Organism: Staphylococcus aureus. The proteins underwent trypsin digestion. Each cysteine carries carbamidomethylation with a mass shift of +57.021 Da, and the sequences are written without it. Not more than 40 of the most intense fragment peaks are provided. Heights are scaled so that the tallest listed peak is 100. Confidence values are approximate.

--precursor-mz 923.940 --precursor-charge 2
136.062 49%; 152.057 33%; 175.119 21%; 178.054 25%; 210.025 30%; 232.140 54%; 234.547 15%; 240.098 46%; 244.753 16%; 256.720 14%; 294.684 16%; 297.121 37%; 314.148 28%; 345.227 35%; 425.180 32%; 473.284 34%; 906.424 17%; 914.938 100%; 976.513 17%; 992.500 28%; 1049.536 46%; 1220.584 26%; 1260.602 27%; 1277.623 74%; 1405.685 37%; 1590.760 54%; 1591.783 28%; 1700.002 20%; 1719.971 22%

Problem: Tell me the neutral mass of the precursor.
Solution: From (m/z − 1.00728) × 2 we get 1845.865 Da.

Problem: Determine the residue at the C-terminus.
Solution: The residue is arginine (R).

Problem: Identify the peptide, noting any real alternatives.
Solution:
* QQGQQGGNGNYLEQIGR | very strong, 99%

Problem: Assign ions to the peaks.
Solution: 175.12 = y1, 232.14 = y2, 240.10 = b2-NH3, 297.12 = b3-NH3, 314.15 = b3, 345.23 = y3, 425.18 = b4-NH3, 473.28 = y4, 914.94 = prec-H2O^2, 992.50 = y8, 1049.54 = y9, 1220.58 = y11, 1260.60 = y12-NH3, 1277.62 = y12, 1405.69 = y13, 1590.76 = y15